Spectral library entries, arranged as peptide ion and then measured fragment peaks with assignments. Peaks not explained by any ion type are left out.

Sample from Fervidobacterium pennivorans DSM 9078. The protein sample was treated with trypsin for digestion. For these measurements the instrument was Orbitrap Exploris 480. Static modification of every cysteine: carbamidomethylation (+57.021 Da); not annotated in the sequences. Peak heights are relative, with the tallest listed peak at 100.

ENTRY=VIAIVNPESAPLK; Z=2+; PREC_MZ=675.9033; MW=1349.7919
mz  rel. int.  Ion
129.102  32  y1-H2O+
130.086  8  y1-NH3+
147.113  14  y1+
183.150  10  internal PL-CO
185.164  100  a2+
211.144  6  internal PL
213.160  79  b2+
214.117  6  internal VN
227.104  5  internal PE
284.196  80  b3+
357.249  38  y3+
369.287  12  a4+
397.280  18  b4+
428.288  7  y4+
515.319  13  y5+
741.411  56  y7+
855.449  36  y8+
954.524  58  y9+
1067.606  19  y10+
1138.645  58  y11+
$$$$
Confidence: 99%

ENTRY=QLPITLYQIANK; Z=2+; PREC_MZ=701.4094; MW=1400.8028
mz  rel. int.  Ion
129.102  34  y1-H2O+
130.087  4  y1-NH3+
136.076  11  immonium Y
147.113  10  y1+
183.149  58  internal LP-CO
211.144  20  internal LP
214.155  100  a2+
224.139  22  b2-H2O+
242.150  23  b2+
244.130  4  y2-NH3+
261.156  11  y2+
292.129  9  internal YQ
294.182  12  internal PIT-H2O
312.192  19  internal PIT
322.176  7  b3-NH3+
332.193  13  y3+
339.203  5  b3+
405.213  8  internal LYQ
425.276  8  internal LPIT
445.279  12  y4+
506.261  6  internal TLYQ
518.299  8  internal LYQI
556.314  5  y5-NH3+
571.835  4  y10-H2O++
573.338  11  y5+
580.838  9  y10++
588.339  7  internal PITLY
716.398  17  internal PITLYQ
736.399  26  y6+
829.483  11  b7+
849.483  17  y7+
950.531  55  y8+
1063.615  13  y9+
1143.644  5  y10-NH3+
1160.669  61  y10+
$$$$
Confidence: 99%